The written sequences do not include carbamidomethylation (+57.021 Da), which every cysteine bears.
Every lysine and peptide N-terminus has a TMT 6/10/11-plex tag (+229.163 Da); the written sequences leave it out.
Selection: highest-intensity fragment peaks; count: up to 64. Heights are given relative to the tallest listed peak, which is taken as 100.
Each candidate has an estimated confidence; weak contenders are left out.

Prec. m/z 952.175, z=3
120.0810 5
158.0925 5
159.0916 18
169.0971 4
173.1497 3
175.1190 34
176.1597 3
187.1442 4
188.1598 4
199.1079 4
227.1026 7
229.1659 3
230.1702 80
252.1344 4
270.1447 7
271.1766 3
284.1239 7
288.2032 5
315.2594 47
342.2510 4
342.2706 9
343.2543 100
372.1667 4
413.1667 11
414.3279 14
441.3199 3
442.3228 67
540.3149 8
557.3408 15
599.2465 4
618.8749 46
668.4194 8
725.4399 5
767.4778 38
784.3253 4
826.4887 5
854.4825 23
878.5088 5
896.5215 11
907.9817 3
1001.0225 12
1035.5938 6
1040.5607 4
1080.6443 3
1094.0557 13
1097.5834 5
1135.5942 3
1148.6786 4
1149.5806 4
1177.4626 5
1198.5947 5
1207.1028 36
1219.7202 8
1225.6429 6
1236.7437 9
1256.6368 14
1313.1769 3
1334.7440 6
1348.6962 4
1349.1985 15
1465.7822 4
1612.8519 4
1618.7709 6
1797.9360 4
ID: IVPEGEWGQFMDALREPLPATLR (99%)
Elemental formula: C127[13C]4H205N32[15N]O36S
Calculated monoisotopic mass: 2853.5050 Da
Share of listed intensity explained: 91%
Bond coverage: 14 of 22
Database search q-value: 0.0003
Source protein: RNA cytosine C(5)-methyltransferase NSUN2 (NSUN2, Q08J23)
Taxon: Homo sapiens
Order not fixed by the main ion series: P3-E4, F10-D12, A13-R15, P17-L18, P19-T21
Peak labels:
ion	m/z
y1	175.1190
y2	288.2032
y5	557.3408
y7	767.4778
y8	896.5215
y11	1236.7437
y11^2+	618.8749
y16^2+	907.9817
y17^2+	1001.0225
y19^2+	1094.0557
y21^2+	1207.1028
y22^2+	1256.6368
b1	343.2543
b2	442.3228
b4	668.4194
b5	725.4399
b6	854.4825
b7	1040.5607
b8	1097.5834
b9	1225.6429
b12	1618.7709
y1-17	158.0925
y2-17	271.1766
y5-17	540.3149
y8-18	878.5088
y9-17	1035.5938
y10-17	1148.6786
y11-17	1219.7202
y12-17	1334.7440
y13-17	1465.7822
y14-17	1612.8519
y16-17	1797.9360
y21-17^2+	1198.5947
a1	315.2594
a2	414.3279
a6	826.4887
internal PA	169.0971
internal PE-28	199.1079
internal PE	227.1026
internal PAT-18	252.1344
internal PAT	270.1447
internal PEG	284.1239
internal WGQ	372.1667
internal PEGE	413.1667
internal PEGEW	599.2465
immonium F	120.0810
immonium W	159.0916
cleaved tag	230.1702

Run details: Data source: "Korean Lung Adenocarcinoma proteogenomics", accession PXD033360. Sample species: Homo sapiens. Experimental condition: material: lung tissue; clinical group: never-smoker lung adenocarcinoma without EGFR or ALK alteration; extract: tryptic peptides, high-pH reversed-phase fraction, global proteome; fraction: 8. Enzyme used for proteolysis: trypsin. The fragmentation method was HCD, and the measurements were made on Q Exactive.